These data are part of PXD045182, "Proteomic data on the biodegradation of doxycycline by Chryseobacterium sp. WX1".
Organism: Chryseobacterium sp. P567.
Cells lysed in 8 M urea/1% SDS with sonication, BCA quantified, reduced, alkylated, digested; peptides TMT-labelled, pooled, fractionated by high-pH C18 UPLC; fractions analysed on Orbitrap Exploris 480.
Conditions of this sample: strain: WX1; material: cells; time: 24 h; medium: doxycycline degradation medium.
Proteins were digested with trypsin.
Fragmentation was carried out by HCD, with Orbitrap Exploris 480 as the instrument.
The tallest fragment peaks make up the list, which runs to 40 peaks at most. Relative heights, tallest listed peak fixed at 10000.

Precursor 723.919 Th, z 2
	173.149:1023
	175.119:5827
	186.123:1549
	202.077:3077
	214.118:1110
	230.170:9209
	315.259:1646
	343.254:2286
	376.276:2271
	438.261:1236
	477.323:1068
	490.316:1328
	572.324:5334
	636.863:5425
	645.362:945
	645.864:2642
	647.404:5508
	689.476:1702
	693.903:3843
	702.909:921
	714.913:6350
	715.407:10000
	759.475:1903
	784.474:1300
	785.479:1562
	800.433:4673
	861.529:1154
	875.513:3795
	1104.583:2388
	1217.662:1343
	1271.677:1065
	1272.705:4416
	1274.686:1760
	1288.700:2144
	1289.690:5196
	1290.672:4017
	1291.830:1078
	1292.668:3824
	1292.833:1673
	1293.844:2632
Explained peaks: 175.12 y1, 647.40 y3, 875.51 y5, 438.26 y5(2+), 1104.58 y7, 343.25 b1, 572.32 b3, 800.43 b5, 636.86 b7(2+), 315.26 a1, 714.91 p-H2O(2+), 715.41 p-NH3(2+), 230.17 tag ion
Call: [TMT6plex]-LNDIDK[TMT6plex]DR (confidence 90%)
Calculated mass: 1445.8244 Da
Backbone bonds with an ion: 4 of 7
Neutral mass: 1445.823 Da
Order not fixed by the main ion series: N2-D3, I4-D5, K6-D7